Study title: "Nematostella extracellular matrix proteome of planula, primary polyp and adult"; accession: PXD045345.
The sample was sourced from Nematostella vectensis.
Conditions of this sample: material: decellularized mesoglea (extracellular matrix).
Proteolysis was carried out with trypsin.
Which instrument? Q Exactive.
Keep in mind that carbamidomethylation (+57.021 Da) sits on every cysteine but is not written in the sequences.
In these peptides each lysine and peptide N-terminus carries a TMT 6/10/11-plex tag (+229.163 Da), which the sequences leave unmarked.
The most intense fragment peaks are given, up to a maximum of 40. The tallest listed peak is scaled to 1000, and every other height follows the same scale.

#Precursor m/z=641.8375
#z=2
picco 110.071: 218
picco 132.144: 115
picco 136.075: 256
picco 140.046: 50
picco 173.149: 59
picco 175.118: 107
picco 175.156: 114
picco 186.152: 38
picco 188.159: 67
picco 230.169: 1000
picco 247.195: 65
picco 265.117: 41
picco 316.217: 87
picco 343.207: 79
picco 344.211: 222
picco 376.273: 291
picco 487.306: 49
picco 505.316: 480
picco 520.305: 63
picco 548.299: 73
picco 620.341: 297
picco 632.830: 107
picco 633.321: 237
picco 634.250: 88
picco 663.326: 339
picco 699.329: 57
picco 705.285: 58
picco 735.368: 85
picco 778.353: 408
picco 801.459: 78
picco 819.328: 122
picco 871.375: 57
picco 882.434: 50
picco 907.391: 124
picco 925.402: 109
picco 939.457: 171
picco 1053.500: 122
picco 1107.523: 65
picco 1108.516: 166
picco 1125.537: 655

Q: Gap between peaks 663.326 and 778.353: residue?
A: The gap equals 115.027 and corresponds to aspartate (D), which has a residue mass of 115.027.

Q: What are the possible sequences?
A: NGFDDEK, 99%

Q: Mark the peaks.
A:
376.27 → y1+
505.32 → y2+
620.34 → y3+
735.37 → y4+
882.43 → y5+
939.46 → y6+
344.21 → b1+
548.30 → b3+
663.33 → b4+
778.35 → b5+
907.39 → b6+
487.31 → y2-H2O+
316.22 → a1+
520.31 → a3+
632.83 → prec-H2O++
633.32 → prec-NH3++
230.17 → cleaved tag

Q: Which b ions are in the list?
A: b1, b3, b4, b5 and b6.